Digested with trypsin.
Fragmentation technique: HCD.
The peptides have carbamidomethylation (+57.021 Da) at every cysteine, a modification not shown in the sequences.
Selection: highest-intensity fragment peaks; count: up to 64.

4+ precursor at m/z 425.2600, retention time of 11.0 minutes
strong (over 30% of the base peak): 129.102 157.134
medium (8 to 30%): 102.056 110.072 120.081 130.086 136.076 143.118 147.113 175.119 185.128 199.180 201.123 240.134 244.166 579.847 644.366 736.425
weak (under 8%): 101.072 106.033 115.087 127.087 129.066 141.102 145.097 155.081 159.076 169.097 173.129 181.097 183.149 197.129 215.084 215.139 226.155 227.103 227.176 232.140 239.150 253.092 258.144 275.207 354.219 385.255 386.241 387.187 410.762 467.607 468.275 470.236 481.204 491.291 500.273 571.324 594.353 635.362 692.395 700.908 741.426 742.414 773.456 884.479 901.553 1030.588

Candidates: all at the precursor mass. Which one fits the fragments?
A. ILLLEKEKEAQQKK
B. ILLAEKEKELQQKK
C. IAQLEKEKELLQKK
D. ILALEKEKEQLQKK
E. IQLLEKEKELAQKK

Option: D; peptide: ILALEKEKEQLQKK.

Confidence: secure
What each peak is:
* 147.113 = y1
* 275.207 = y2
* 773.456 = y6
* 901.553 = y7
* 1030.588 = y8
* 579.847 = y9^2+
* 644.366 = y10^2+
* 700.908 = y11^2+
* 467.607 = y11^3+
* 736.425 = y12^2+
* 491.291 = y12^3+
* 227.176 = b2
* 129.102 = y1-18
* 130.086 = y1-17
* 385.255 = y3-18
* 386.241 = y3-17
* 571.324 = y9-17^2+
* 635.362 = y10-18^2+
* 692.395 = y11-17^2+
* 199.180 = a2
* 387.187 = int(EKE)
* 500.273 = int(LEKE)
* 101.072 = immonium Q
* 102.056 = immonium E